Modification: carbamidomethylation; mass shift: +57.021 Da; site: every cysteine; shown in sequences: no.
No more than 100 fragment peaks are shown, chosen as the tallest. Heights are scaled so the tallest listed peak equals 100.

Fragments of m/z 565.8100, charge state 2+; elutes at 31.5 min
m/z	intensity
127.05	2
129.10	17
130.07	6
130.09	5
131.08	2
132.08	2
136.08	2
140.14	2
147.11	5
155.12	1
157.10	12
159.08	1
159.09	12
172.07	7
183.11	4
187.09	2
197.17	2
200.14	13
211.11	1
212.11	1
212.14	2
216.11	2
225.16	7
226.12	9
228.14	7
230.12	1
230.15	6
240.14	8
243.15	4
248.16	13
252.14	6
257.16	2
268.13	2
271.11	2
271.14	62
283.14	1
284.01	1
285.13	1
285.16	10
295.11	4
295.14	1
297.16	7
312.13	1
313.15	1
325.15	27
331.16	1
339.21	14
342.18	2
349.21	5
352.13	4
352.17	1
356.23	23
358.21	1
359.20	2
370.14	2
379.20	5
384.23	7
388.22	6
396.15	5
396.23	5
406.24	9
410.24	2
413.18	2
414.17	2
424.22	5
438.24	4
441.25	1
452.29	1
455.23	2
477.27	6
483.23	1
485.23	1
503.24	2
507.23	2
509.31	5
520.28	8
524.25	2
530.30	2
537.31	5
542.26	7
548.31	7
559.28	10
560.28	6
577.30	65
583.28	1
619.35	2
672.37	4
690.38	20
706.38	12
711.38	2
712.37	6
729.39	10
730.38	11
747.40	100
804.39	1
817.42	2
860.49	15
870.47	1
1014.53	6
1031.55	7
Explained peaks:
  147.11 y1
  248.16 y2
  349.21 y3
  406.24 y4
  520.28 y5
  577.30 y6
  690.38 y7
  747.40 y8
  860.49 y9
  1031.55 y11
  157.10 b2
  271.14 b3
  384.23 b4
  441.25 b5
  130.09 y1-NH3
  230.15 y2-H2O
  388.22 y4-H2O
  503.24 y5-NH3
  559.28 y6-H2O
  560.28 y6-NH3
  672.37 y7-H2O
  729.39 y8-H2O
  730.38 y8-NH3
  1014.53 y11-NH3
  424.22 b5-NH3
  537.31 b6-NH3
  129.10 a2
  243.15 a3
  356.23 a4
  131.08 internal GT-CO
  159.08 internal GT
  172.07 internal GN
  200.14 internal NL-CO
  228.14 internal NL
  285.16 internal GNL
  342.18 internal GNLG
Ranked matches:
#1 VGNLGIGNGTTK (fairly confident, 90%)
Mods: none | Chemical formula: C47H83N15O17 | Error: -3.3 ppm | Intensity explained: 67% | Bonds covered: 11 of 11 | Protein's organism: Homo sapiens | Residues the ladder does not order: none

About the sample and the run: The specimen is from Homo sapiens. Tandem mass spectra were obtained by HCD.